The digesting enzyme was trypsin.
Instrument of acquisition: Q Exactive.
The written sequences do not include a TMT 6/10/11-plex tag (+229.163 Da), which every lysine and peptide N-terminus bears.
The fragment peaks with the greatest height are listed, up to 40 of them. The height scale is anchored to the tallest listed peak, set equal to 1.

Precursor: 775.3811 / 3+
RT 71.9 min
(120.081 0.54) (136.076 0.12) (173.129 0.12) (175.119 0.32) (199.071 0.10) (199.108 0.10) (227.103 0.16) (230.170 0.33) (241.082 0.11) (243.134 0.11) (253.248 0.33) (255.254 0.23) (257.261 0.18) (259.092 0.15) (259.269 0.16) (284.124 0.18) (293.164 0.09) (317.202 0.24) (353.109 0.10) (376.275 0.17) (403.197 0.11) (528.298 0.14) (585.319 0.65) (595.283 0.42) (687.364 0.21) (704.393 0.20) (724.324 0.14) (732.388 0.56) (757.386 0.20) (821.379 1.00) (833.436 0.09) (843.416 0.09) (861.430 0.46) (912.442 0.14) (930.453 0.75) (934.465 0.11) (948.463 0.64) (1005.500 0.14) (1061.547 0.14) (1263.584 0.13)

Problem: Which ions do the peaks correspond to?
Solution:
120.08	imm. F
175.12	y1
199.11	int PE-CO
227.10	int PE
230.17	whole tag
241.08	int EE-H2O
243.13	int IE
259.09	int EE
284.12	int PEG
317.20	b1
528.30	b3
585.32	b4
595.28	y5
704.39	a5
724.32	y6
732.39	b5
821.38	y7
833.44	a6
843.42	b6-H2O
861.43	b6
930.45	b7-H2O
934.47	y8
948.46	b7
1005.50	y9
1061.55	b8
1263.58	y11

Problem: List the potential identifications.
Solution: SPNGFESIEEALPEGFSER
Probability: 99%